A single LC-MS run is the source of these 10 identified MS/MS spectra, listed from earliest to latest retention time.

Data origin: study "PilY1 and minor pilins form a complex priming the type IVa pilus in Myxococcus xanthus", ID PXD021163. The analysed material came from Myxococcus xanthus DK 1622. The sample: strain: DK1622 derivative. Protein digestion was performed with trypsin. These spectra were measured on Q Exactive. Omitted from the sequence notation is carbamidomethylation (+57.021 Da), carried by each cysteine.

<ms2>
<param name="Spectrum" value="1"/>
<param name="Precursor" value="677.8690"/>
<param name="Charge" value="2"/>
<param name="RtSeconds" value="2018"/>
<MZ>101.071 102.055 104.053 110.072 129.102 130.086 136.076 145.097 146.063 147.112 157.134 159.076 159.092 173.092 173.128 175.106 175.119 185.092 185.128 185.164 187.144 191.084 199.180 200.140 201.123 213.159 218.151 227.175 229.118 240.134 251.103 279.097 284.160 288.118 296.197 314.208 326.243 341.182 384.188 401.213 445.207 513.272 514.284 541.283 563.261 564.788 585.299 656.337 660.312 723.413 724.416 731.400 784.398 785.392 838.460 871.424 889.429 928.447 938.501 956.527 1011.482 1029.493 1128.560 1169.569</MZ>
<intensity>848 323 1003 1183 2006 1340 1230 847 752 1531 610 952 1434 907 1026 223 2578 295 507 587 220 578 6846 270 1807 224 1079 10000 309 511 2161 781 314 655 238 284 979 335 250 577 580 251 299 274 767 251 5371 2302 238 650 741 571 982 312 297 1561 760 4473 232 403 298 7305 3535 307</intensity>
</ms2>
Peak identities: 175.119 y1 +R; 401.213 y3 +PE; 585.299 y5 +PS; 656.337 y6 +A; 784.398 y7 +Q; 871.424 y8 +S; 928.447 y9 +G; 1029.493 y10 +T; 1128.560 y11 +V; 564.788 y11 2+; 227.175 b2 +LL; 326.243 b3 +V; 384.188 y3-NH3; 1011.482 y10-H2O; 199.180 a2; 159.076 int(TG); 173.128 int(VT-CO); 185.092 int(PS); 185.164 int(LV-CO); 201.123 int(VT); 213.159 int(LV); 296.197 int(LVT-H2O); 314.208 int(LVT); 101.071 imm Q; 102.055 imm E
Peptide call: LLVTGSQAPSPER (confidence 99%)
Cleavages seen: 9 of 12; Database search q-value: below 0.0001

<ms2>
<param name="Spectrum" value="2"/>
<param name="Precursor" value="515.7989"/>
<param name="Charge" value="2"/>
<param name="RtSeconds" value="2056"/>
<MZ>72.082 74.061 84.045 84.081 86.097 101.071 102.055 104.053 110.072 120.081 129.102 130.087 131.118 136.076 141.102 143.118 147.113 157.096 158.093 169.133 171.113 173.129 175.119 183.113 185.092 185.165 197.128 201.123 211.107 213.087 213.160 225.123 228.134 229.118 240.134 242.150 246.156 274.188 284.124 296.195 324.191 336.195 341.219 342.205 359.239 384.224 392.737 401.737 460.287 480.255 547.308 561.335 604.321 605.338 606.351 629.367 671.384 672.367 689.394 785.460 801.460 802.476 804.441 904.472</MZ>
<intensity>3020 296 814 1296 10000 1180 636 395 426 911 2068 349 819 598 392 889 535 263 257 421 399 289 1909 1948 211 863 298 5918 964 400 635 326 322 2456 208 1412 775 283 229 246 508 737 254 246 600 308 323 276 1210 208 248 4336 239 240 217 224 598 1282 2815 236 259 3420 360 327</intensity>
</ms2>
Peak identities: 175.119 y1 +R; 246.156 y2 +A; 359.239 y3 +L; 460.287 y4 +T; 561.335 y5 +T; 689.394 y6 +Q; 802.476 y7 +L; 229.118 b2 +EV; 342.205 b3 +L; 158.093 y1-NH3; 671.384 y6-H2O; 336.195 y6-H2O 2+; 392.737 y7-H2O 2+; 211.107 b2-H2O; 324.191 b3-H2O; 102.055 a1; 201.123 a2; 185.165 int(VL-CO); 213.160 int(VL); 242.150 int(LQ); 341.219 int(VLQ); 72.082 imm V; 74.061 imm T; 84.045 imm E-H2O; 86.097 imm L/I; 101.071 imm Q
Peptide call: EVLQTTLAR (confidence 99%)
Cleavages seen: 7 of 8; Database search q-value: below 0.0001

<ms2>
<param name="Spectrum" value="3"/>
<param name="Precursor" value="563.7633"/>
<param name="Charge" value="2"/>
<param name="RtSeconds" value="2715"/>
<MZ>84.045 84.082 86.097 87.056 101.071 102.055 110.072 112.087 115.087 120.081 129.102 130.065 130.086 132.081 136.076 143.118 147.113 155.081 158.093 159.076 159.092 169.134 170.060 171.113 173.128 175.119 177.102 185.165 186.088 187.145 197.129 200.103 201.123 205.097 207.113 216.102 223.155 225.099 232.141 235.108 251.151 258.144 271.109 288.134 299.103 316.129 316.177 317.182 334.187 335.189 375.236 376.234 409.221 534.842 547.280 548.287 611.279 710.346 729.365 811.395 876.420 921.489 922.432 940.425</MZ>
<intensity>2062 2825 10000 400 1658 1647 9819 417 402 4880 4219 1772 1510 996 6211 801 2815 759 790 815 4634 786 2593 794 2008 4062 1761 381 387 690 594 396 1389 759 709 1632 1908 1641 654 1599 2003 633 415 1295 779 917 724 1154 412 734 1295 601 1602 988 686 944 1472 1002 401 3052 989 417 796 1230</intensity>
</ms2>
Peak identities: 175.119 y1 +R; 409.221 y3 +FS; 611.279 y5 +SD; 710.346 y6 +V; 811.395 y7 +T; 316.129 b2 +WE; 158.093 y1-NH3; 922.432 y8-H2O; 288.134 a2; 84.045 imm E-H2O; 102.055 imm E; 112.087 imm R-NH3; 120.081 imm F; 159.092 imm W
Peptide call: WETVSDFSR (confidence 99%)
Cleavages seen: 5 of 8; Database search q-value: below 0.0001

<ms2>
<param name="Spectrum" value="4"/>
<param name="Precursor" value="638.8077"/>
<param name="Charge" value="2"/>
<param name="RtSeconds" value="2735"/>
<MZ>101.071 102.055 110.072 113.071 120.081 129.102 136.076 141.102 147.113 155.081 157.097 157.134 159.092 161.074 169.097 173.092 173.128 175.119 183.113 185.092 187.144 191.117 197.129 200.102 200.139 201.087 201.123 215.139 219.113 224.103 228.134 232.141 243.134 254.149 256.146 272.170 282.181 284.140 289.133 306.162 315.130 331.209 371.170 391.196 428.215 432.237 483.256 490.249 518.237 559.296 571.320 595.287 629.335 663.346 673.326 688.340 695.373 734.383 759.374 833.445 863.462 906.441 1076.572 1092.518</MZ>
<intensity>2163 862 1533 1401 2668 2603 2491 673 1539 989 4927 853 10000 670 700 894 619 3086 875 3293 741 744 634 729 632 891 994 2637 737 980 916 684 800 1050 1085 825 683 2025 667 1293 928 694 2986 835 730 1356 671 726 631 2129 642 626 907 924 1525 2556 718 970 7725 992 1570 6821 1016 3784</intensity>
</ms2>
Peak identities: 175.119 y1 +R; 232.141 y2 +G; 559.296 y5 +AQQ; 688.340 y6 +E; 759.374 y7 +A; 906.441 y8 +F; 1092.518 y9 +W; 595.287 y10 2+ +P; 185.092 b2 +SP; 371.170 b3 +W; 518.237 b4 +F; 157.097 a2; 490.249 a4; 173.092 int(AE-CO); 191.117 int(FA-CO); 200.102 int(AQ); 201.087 int(AE); 219.113 int(FA); 256.146 int(PW-CO); 284.140 int(PW); 101.071 imm Q; 102.055 imm E; 120.081 imm F; 159.092 imm W
Peptide call: SPWFAEAQQGR (confidence 99%)
Cleavages seen: 8 of 10; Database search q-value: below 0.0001

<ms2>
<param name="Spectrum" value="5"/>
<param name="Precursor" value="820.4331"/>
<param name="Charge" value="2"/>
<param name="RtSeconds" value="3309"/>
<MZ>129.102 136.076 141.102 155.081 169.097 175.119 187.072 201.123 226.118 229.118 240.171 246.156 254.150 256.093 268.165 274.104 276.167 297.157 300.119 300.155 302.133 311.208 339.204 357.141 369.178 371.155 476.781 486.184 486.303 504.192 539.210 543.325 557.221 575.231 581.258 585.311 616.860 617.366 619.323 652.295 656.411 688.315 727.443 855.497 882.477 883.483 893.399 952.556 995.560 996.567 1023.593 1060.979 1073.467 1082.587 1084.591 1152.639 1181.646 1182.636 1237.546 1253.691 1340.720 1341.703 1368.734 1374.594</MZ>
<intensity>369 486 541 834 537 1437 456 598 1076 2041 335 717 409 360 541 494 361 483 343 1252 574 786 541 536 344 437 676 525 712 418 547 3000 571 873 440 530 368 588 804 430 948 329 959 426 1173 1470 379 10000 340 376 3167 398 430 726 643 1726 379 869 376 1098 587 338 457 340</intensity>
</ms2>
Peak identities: 175.119 y1 +R; 276.167 y2 +T; 486.303 y4 +PL; 543.325 y5 +G; 656.411 y6 +L; 727.443 y7 +A; 855.497 y8 +Q; 952.556 y9 +P; 476.781 y9 2+; 1023.593 y10 +A; 1152.639 y11 +E; 1253.691 y12 +T; 1340.720 y13 +S; 229.118 b2 +ID; 300.155 b3 +A; 688.315 b7; 369.178 b4-H2O; 201.123 a2; 141.102 int(AP-CO); 155.081 int(GP); 169.097 int(AP); 187.072 int(DA); 226.118 int(PQ); 256.093 int(DAS-H2O); 268.165 int(LGP); 274.104 int(DAS); 297.157 int(APQ); 302.133 int(TEA); 339.204 int(ALGP)
Peptide call: IDASTEAPQALGPLTR (confidence 99%)
Cleavages seen: 13 of 15; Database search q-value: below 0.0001

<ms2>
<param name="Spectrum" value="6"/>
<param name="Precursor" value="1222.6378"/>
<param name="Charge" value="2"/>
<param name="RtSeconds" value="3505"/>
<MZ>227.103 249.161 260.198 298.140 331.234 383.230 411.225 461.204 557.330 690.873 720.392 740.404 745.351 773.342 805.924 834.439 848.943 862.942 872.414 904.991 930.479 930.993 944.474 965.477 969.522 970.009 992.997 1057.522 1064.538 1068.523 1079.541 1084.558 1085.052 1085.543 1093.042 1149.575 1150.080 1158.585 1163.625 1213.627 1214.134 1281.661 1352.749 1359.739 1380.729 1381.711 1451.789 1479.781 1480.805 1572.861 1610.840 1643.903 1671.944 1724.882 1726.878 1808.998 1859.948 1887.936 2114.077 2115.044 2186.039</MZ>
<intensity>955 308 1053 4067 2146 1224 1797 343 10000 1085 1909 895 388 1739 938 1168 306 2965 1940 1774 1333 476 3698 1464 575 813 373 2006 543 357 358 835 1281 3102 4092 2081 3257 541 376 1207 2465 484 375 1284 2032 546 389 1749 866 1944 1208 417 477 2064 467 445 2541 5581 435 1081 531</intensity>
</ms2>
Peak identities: 260.198 y2 +IK; 331.234 y3 +A; 557.330 y5 +PE; 720.392 y6 +Y; 834.439 y7 +N; 965.477 y8 +M; 1064.538 y9 +V; 1163.625 y10 +V; 1359.739 y12 +PV; 1572.861 y14 +GR; 1671.944 y15 +V; 1808.998 y16 +H; 904.991 y16 2+; 969.522 y17 2+ +E; 1084.558 y19 2+ +TE; 773.342 b6; 872.414 b7 +V; 1085.543 b9 +GR; 1281.661 b11 +PV; 1380.729 b12 +V; 690.873 b12 2+; 1479.781 b13 +V; 740.404 b13 2+; 1610.840 b14 +M; 805.924 b14 2+; 1724.882 b15 +N; 862.942 b15 2+; 1887.936 b16 +Y; 944.474 b16 2+; 992.997 b17 2+ +P; 1057.522 b18 2+ +E; 1093.042 b19 2+ +A; 1149.575 b20 2+ +I; 1068.523 b9-NH3; 249.161 a2; 745.351 a6; 1859.948 a16; 1213.627 prec-H2O 2+; 1214.134 prec-NH3 2+; 227.103 int(PE); 298.140 int(PEA); 411.225 int(PEAI); 461.204 int(YPEA); 1085.052 y19 2+ isotope; 1150.080 b20 2+ isotope
Peptide call: YLTEEHVGRPVVVMNYPEAIK (confidence 99%)
Cleavages seen: 16 of 20; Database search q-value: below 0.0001

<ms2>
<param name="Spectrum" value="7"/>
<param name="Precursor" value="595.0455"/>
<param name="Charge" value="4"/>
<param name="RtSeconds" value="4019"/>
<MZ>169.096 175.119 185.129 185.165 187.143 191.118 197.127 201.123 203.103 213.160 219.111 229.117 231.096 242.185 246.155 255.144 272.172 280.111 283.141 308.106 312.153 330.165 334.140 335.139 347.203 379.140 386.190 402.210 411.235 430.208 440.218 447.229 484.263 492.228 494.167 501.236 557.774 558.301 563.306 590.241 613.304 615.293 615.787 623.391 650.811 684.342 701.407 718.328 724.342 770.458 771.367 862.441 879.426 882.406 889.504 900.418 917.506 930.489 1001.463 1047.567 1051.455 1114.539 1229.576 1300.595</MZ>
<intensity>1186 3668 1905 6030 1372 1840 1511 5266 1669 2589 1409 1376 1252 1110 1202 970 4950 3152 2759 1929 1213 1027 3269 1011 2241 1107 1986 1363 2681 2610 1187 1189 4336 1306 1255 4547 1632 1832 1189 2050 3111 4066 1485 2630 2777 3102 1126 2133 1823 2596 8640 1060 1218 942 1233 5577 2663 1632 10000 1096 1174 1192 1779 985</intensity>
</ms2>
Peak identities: 175.119 y1 +R; 246.155 y2 +A; 347.203 y3 +T; 484.263 y4 +H; 613.304 y5 +E; 684.342 y6 +A; 771.367 y7 +S; 386.190 y7 2+; 900.418 y8 +E; 1001.463 y9 +T; 501.236 y9 2+; 1114.539 y10 +I; 557.774 y10 2+; 1229.576 y11 +D; 615.293 y11 2+; 650.811 y12 2+ +A; 724.342 y13 2+ +F; 213.160 b2 +VL; 623.391 b7; 770.458 b8 +F; 930.489 b9 +C; 882.406 y8-H2O; 492.228 y9-H2O 2+; 185.165 a2; 191.118 int(AF-CO); 201.123 int(DI-CO); 203.103 int(TE-CO); 219.111 int(AF); 229.117 int(DI); 231.096 int(TE); 242.185 int(LK); 280.111 int(FC-CO); 283.141 int(PGGA); 308.106 int(FC); 312.153 int(DIT-H2O); 330.165 int(DIT); 334.140 int(FAD); 430.208 int(PGGAF); 494.167 int(CFAD); 590.241 int(PGGAFC)
Peptide call: VLKPGGAFCFADITESAEHTAR (confidence 99%)
Cleavages seen: 16 of 21; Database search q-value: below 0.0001

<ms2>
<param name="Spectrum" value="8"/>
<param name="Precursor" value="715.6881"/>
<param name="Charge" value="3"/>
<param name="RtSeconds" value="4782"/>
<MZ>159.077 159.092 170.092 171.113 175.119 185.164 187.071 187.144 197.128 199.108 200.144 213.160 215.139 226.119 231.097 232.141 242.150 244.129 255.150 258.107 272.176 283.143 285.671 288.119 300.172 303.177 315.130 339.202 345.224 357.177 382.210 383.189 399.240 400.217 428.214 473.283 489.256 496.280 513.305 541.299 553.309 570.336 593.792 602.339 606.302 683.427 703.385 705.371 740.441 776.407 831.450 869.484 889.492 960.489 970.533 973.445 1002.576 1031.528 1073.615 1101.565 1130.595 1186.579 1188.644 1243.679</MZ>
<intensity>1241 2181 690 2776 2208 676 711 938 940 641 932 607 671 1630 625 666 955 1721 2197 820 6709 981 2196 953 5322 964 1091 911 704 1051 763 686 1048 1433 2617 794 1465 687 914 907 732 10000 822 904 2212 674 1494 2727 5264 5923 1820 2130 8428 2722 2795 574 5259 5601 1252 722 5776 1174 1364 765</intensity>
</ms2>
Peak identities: 175.119 y1 +R; 345.224 y3 +GL; 473.283 y4 +Q; 570.336 y5 +P; 285.671 y5 2+; 740.441 y7 +GL; 869.484 y8 +E; 970.533 y9 +T; 1101.565 y10 +M; 244.129 b3 +AAT; 973.445 b10; 553.309 y5-NH3; 226.119 b3-H2O; 339.202 b4-H2O; 283.143 int(PQG); 288.119 int(TDA)
Peptide call: AATLTDADVDAMTEGLPQGLR (confidence 99%)
Cleavages seen: 10 of 20; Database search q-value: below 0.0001
Further peaks fit a co-eluting peptide: WLVAEQTLWAGR (2+, m/z 715.38): 232.141 y2; 300.172 b2; 303.177 y3; 399.240 b3; 489.256 y4; 602.339 y5; 703.385 y6; 831.450 y7; 960.489 y8; 1031.528 y9; 1130.595 y10; 1243.679 y11

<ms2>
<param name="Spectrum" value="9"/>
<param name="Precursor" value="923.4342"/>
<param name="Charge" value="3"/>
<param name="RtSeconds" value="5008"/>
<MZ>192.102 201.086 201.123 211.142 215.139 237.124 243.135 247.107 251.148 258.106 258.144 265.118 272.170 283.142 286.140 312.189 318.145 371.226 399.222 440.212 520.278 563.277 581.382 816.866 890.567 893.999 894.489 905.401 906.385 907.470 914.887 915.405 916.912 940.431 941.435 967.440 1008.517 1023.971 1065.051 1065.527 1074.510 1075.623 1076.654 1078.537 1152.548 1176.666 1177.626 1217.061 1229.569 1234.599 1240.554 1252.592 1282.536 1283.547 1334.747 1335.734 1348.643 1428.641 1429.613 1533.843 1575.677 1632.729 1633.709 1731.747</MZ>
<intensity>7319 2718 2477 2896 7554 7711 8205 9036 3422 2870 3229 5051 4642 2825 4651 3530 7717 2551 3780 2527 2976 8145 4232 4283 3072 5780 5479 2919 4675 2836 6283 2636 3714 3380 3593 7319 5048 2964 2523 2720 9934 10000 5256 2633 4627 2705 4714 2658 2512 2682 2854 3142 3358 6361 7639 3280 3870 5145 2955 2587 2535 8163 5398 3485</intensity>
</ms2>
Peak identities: 520.278 y4; 1240.554 y10; 1428.641 y12 +GM; 1575.677 y13 +F; 1632.729 y14 +G; 816.866 y14 2+; 916.912 y16 2+ +TV; 967.440 y17 2+ +T; 1023.971 y18 2+ +L; 1074.510 y19 2+ +T; 1152.548 y21 2+ +GV; 1217.061 y22 2+ +E; 1252.592 y23 2+ +A; 265.118 b2 +YT; 258.144 y2-H2O; 247.107 b2-H2O; 318.145 b3-H2O; 237.124 a2; 258.106 int(AEG); 286.140 int(EGV); 371.226 int(GVTL)
Peptide call: YTAEGVTLTTVGFGMGNYRDDLMEK (confidence 99%)
Cleavages seen: 12 of 24; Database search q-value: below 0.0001

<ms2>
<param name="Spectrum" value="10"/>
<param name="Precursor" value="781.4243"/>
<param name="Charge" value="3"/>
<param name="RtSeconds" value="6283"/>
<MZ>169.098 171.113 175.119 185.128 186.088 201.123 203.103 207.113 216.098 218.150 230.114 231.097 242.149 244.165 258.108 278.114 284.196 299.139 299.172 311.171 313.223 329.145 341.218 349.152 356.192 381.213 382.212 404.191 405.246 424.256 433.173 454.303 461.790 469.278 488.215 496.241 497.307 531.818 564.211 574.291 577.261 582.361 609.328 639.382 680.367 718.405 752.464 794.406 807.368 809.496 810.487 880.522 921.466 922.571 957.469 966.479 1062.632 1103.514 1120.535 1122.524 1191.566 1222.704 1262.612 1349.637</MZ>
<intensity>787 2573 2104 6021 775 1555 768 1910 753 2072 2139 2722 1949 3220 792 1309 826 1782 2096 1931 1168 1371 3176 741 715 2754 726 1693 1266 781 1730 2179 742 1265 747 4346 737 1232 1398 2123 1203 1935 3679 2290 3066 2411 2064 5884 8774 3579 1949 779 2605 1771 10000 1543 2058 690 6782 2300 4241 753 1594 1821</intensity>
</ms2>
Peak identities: 218.150 y2 +AK; 381.213 y3 +Y; 496.241 y4 +D; 609.328 y5 +L; 680.367 y6 +A; 794.406 y7 +N; 957.469 y8 +Y; 1120.535 y9 +Y; 1191.566 y10 +A; 1262.612 y11 +A; 1349.637 y12 +S; 185.128 b2 +IA; 284.196 b3 +V; 341.218 b4 +G; 454.303 b5 +I; 582.361 b6 +Q; 639.382 b7 +G; 752.464 b8 +I; 809.496 b9 +G; 922.571 b10 +L; 1222.704 b14; 201.123 y2-NH3; 1103.514 y9-NH3; 1062.632 b12-H2O; 313.223 a4; 171.113 int(AV); 186.088 int(QG); 230.114 int(ASA); 242.149 int(IQ); 278.114 int(YN); 299.172 int(GIQ); 349.152 int(YNA); 356.192 int(GIQG)
Peptide call: IAVGIQGIGLASAAYYNALDYAK (confidence 90%)
Cleavages seen: 20 of 22; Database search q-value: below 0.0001